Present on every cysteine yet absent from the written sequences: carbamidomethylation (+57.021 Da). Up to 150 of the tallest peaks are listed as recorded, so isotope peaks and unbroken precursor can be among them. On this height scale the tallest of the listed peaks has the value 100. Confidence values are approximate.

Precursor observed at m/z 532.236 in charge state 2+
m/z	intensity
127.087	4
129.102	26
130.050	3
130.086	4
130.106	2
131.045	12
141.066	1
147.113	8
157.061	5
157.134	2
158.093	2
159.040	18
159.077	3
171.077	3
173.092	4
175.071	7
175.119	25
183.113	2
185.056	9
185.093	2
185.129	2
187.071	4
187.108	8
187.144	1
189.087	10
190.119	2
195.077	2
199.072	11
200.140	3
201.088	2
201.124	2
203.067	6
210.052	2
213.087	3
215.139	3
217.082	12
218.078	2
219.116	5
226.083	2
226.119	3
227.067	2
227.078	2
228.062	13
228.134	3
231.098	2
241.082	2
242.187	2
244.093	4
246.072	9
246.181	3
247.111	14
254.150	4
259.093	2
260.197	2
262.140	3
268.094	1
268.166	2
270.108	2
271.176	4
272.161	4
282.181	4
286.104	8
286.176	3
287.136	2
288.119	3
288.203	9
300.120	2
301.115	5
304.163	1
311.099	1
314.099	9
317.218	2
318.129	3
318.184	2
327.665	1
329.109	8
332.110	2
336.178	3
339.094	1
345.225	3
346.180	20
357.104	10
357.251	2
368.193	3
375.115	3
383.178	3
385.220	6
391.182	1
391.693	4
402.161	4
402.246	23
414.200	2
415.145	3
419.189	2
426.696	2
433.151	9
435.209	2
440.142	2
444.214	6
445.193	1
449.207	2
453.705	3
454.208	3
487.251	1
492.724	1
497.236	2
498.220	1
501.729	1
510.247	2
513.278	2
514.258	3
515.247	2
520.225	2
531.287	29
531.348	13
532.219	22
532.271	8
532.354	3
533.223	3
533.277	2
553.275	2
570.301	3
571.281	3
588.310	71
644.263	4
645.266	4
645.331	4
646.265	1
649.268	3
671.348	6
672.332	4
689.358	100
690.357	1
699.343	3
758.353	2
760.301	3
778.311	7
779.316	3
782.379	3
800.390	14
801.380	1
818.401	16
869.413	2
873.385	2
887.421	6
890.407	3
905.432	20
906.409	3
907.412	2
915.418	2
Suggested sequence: (carb)-DSETGENIR - 99%
Modified residues: carbamylation on the N-terminus
Theoretical neutral mass: 1062.4578 Da
Bond coverage: 7 of 8
Protein match: Stress-70 protein, mitochondrial (HSPA9, P38646)
Protein positions: 626-634
Taxon: Homo sapiens
Residues whose order the peaks leave open: G5-E6
Interpreted peaks: 175.119: y(1), 288.203: y(2), 402.246: y(3), 588.310: y(5), 689.358: y(6), 818.401: y(7), 905.432: y(8), 159.040: b(1), 246.072: b(2), 375.115: b(3), 158.093: y(1)-NH3, 271.176: y(2)-NH3, 385.220: y(3)-NH3, 513.278: y(4)-H2O, 514.258: y(4)-NH3, 570.301: y(5)-H2O, 571.281: y(5)-NH3, 671.348: y(6)-H2O, 672.332: y(6)-NH3, 336.178: y(6)-H2O++, 800.390: y(7)-H2O, 801.380: y(7)-NH3, 887.421: y(8)-H2O, 444.214: y(8)-H2O++, 228.062: b(2)-H2O, 357.104: b(3)-H2O, 131.045: a(1), 218.078: a(2), 141.066: int(TG-H2O), 159.077: int(TG), 187.071: int(GE), 189.087: int(SE-CO), 199.072: int(SE-H2O), 200.140: int(NI-CO), 213.087: int(ET-H2O), 217.082: int(SE), 226.083: int(EN-H2O), 228.134: int(NI), 231.098: int(ET), 244.093: int(EN), 270.108: int(ETG-H2O), 288.119: int(ETG), 300.120: int(SET-H2O), 301.115: int(GEN), 318.129: int(SET), 402.161: int(TGEN), 414.200: int(GENI), 690.357: y(6) iso1

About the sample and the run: The sample derives from Homo sapiens. Sample conditions: clinical group: histologically normal; time: adult; material: monocytes; extract: basic reversed-phase peptide fractionation; method: basic reversed-phase fractionation, LTQ Orbitrap Elite; fraction: 17. The digest was prepared with trypsin. How were the ions fragmented? By HCD.